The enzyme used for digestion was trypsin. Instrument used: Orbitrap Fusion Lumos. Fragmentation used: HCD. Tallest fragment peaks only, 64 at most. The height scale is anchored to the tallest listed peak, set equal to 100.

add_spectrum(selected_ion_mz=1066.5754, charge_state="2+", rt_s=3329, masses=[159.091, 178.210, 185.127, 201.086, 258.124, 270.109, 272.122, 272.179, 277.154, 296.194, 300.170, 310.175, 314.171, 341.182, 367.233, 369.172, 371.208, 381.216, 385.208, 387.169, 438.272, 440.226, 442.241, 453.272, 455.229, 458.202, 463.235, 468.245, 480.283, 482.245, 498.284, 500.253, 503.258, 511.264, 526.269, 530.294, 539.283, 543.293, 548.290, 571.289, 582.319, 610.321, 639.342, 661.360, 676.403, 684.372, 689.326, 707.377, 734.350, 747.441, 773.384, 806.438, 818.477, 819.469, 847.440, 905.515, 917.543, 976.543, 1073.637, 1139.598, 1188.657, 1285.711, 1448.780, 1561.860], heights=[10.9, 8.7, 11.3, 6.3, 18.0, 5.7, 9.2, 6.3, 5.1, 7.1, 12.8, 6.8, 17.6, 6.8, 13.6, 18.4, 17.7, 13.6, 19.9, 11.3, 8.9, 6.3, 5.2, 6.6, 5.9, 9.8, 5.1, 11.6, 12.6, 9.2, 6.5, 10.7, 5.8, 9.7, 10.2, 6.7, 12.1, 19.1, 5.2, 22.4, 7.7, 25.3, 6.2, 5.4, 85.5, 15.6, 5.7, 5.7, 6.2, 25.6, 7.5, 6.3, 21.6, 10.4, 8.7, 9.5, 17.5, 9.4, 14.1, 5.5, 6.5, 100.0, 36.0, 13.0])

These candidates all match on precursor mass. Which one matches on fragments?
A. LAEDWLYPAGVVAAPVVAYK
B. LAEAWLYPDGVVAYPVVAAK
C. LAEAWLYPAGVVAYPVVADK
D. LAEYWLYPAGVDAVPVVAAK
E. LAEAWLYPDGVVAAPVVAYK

Final answer: E, LAEAWLYPDGVVAAPVVAYK. Totals of matched b and y ions: 10 for A, 14 for B, 10 for C, 2 for D and 18 for E.

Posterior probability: 99%
Annotation: 310.175 y2, 381.216 y3, 480.283 y4, 676.403 y6, 747.441 y7, 818.477 y8, 917.543 y9, 1073.637 y11, 1188.657 y12, 1285.711 y13, 1448.780 y14, 1561.860 y15, 185.127 b2, 314.171 b3, 385.208 b4, 571.289 b5, 684.372 b6, 847.440 b7, 543.293 a5, 201.086 internal-AE, 258.124 internal-AW, 270.109 internal-PDG, 272.122 internal-AEA, 277.154 internal-LY, 300.170 internal-WL, 367.233 internal-APVV, 371.208 internal-AWL, 387.169 internal-EAW, 458.202 internal-AEAW, 463.235 internal-WLY, 468.245 internal-PDGVV, 500.253 internal-EAWL, 530.294 internal-PVVAY, 539.283 internal-PDGVVA, 159.091 imm W